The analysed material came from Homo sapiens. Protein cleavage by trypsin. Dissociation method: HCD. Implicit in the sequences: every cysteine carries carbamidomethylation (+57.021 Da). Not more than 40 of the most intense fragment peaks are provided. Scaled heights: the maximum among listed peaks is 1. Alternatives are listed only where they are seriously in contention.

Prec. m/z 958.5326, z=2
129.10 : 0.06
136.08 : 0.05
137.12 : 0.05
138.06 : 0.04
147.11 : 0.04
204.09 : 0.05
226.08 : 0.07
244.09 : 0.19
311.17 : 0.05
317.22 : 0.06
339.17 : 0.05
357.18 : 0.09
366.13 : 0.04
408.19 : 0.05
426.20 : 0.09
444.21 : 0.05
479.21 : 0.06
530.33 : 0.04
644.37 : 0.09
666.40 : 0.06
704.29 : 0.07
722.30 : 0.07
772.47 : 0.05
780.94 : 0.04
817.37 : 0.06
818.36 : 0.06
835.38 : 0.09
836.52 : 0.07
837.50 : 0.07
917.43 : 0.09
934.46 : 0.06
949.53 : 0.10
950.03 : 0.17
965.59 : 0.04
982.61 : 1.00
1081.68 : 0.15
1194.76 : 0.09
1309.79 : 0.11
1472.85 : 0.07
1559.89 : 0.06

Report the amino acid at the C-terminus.
Lysine [K].

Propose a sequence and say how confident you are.
ENLSYDLVPLKNGGVGIK [0.99]

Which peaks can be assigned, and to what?
mz,ion
129.10,y1-H2O
136.08,immonium Y
147.11,y1
226.08,b2-H2O
244.09,b2
317.22,y3
339.17,b3-H2O
357.18,b3
366.13,internal SYD
426.20,b4-H2O
444.21,b4
479.21,internal LSYD
530.33,y6
644.37,y7
704.29,b6-H2O
722.30,b6
772.47,y8
817.37,b7-H2O
818.36,b7-NH3
835.38,b7
917.43,b8-NH3
934.46,b8
949.53,prec-H2O^2
950.03,prec-NH3^2
982.61,y10
1081.68,y11
1194.76,y12
1309.79,y13
1472.85,y14
1559.89,y15

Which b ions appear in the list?
b2, b3, b4, b6, b7 and b8.